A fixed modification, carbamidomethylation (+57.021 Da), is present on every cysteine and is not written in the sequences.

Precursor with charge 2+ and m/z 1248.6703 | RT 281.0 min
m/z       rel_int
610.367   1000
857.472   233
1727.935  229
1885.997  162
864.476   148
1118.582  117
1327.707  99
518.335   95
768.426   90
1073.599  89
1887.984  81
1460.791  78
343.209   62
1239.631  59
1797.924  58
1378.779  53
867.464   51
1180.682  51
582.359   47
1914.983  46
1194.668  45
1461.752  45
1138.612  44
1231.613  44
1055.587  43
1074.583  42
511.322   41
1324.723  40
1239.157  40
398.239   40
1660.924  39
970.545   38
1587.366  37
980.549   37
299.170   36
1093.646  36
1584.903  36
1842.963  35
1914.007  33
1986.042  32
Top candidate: ALVNLAADPGLHETLLAADPGLPAR isolated at M+1
Estimated confidence: 0.90
Modified residues: none
Molecular formula: C111H183N31O34
Calculated monoisotopic mass: 2494.3544 Da
Explained intensity: 60%
Protein: Protein HGH1 homolog (HGH1, Q9BTY7)
Location: 84-108
Organism: Homo sapiens
Residues whose order the peaks leave open: A1-N4, P9-L11, H12-E13, A17-D19, P20-L22, P23-R25
Annotation: 343.21 -> y3 | 610.37 -> y6 | 867.46 -> y9 | 980.55 -> y10 | 1093.65 -> y11 | 1194.67 -> y12 | 1460.79 -> y14 | 1727.94 -> y17 | 864.48 -> y17²⁺ | 1842.96 -> y18 | 1914.01 -> y19 | 398.24 -> b4 | 511.32 -> b5 | 582.36 -> b6 | 768.43 -> b8 | 1886.00 -> b19 | 299.17 -> internal NLA

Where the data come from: Material from Homo sapiens was analysed. Protease: trypsin. Which fragmentation method? HCD.